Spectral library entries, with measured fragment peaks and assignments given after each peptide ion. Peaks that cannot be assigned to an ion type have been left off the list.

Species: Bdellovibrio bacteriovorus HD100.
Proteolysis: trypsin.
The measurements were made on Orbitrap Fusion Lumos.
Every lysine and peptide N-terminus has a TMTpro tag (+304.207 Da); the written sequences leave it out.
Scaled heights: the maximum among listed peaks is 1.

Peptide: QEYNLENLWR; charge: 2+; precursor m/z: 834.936
    305.2138=0.327 whole tag
    344.1703=0.377 y2-NH3
    357.1762=0.114 internal NLE
    361.1973=0.262 y2
    405.2781=0.192 a1
    433.2722=0.733 b1
    474.2810=0.228 y3
    534.3193=0.177 a2
    562.3138=0.850 b2
    571.2976=0.329 y4-NH3
    588.3246=1.000 y4
    697.3857=0.092 a3
    717.3645=0.265 y5
    725.3751=0.404 b3
    811.4247=0.107 a4
    825.9291=0.124 parent-H2O^2
    826.4251=0.556 parent-NH3^2
    830.4498=0.240 y6
    839.4214=0.834 b4
    927.4633=0.224 y7-NH3
    944.4961=0.421 y7
    952.5036=0.368 b5
    1053.5559=0.100 a6
    1081.5439=0.500 b6
    1107.5536=0.878 y8
    1167.5969=0.111 a7
    1195.5880=0.609 b7
    1236.5969=0.546 y9
    1291.6395=0.085 b8-NH3
Reliability: firm, 99%

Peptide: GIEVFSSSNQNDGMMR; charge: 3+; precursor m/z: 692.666
    120.0806=0.417 imm F
    175.1187=0.084 y1
    202.0822=0.016 internal SN
    217.0970=0.024 internal FS-H2O
    235.1072=0.024 internal FS
    289.1324=0.031 y2-NH3
    305.2139=0.027 whole tag
    306.1587=0.069 y2
    362.2357=0.089 b1
    417.1715=0.019 y7-H2O^2
    437.1995=0.027 y3
    447.3244=0.042 a2
    475.3190=0.202 b2
    477.1929=0.019 y4-NH3
    494.2206=0.311 y4
    576.3675=0.064 a3
    604.3618=1.000 b3
    609.2476=0.088 y5
    675.4354=0.117 a4
    703.4301=0.809 b4
    706.2629=0.035 y6-NH3
    723.2898=0.174 y6
    822.5051=0.025 a5
    833.3394=0.018 y7-H2O
    834.3217=0.072 y7-NH3
    850.4993=0.113 b5
    851.3483=0.109 y7
    919.5170=0.035 b6-H2O
    937.5302=0.040 b6
    948.3672=0.047 y8-NH3
    965.3915=0.094 y8
    1006.5552=0.022 b7-H2O
    1035.4034=0.044 y9-NH3
    1052.4218=0.105 y9
    1122.4330=0.029 y10-NH3
    1139.4561=0.095 y10
    1209.4680=0.047 y11-NH3
    1226.4855=0.124 y11
    1373.5629=0.027 y12
Reliability: firm, 99%

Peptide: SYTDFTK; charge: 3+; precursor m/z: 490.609
    120.0806=0.789 imm F
    136.0755=0.178 imm Y
    217.0819=0.043 internal TD
    249.1236=0.042 internal FT
    267.6832=0.040 y2-H2O^2
    276.6874=0.052 y2^2
    305.2144=0.129 whole tag
    341.2174=0.042 y3-H2O^2
    364.2505=0.037 a1
    392.2462=0.503 b1
    451.3196=1.000 y1
    527.3134=0.106 a2
    537.3007=0.050 b2-H2O
    552.3673=0.720 y2
    555.3091=0.347 b2
    628.3612=0.036 a3
    638.3481=0.138 b3-H2O
    656.3585=0.145 b3
    681.4272=0.055 y3-H2O
    699.4339=0.075 y3
    753.3746=0.061 b4-H2O
    771.3839=0.962 b4
    796.4534=0.048 y4-H2O
    890.4555=0.047 a5
    918.4543=0.043 b5
Reliability: firm, 99%